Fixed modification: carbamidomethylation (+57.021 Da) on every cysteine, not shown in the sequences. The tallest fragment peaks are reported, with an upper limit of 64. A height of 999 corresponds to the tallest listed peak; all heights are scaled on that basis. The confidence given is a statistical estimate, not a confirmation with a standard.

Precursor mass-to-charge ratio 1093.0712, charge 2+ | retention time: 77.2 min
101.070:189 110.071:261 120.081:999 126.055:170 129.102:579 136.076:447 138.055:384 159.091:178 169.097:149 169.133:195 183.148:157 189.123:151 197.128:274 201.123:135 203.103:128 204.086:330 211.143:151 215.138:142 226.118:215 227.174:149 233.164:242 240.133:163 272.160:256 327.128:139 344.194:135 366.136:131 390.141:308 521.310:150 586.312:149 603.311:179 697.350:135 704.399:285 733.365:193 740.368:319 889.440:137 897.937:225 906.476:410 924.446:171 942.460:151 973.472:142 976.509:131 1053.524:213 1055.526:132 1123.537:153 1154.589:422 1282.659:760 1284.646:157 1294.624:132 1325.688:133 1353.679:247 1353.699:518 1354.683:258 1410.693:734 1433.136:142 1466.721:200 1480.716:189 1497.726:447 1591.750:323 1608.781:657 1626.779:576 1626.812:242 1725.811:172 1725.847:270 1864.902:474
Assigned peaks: 189.123 y2 +LG | 603.311 b5 | 906.476 b7 +FR | 1154.589 b9 +FT | 1282.659 b10 +Q | 1353.699 b11 +A | 1410.693 b12 +G | 1497.726 b13 +S | 1626.779 b14 +E | 1725.847 b15 +V | 942.460 b17²⁺ +SA | 889.440 b7-NH3 | 697.350 b12-NH3²⁺ | 1480.716 b13-NH3 | 740.368 b13-H2O²⁺ | 1608.781 b14-H2O | 897.937 b16-H2O²⁺ | 233.164 a2 | 1325.688 a11 | 227.174 LL internal | 272.160 SAL internal | 101.070 immonium Q | 120.081 immonium F
Sequences that fit:
1. FIDNIFRFTQAGSEVSALLG - 0.99
Modified residues: none; Molecular formula: C100H153N25O30; Explained intensity: 48%; Backbone bonds with an ion: 11 of 19; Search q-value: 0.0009; Protein match: ATP synthase F(1) complex catalytic subunit beta, mitochondrial (Atp5f1b, P56480); Protein positions: 304-323; Organism: Mus musculus; Observed mass: 2184.128 Da; Order taken from the database: F1-I5, F6-R7, F8-T9, S16-A17, L19-G20

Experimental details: Source organism: Mus musculus. Conditions of this sample: extract: 80% acetonitrile supernatant, HLB solid phase extraction, reduced and alkylated peptides. The samples were not digested with a protease. The spectra were recorded on Q Exactive.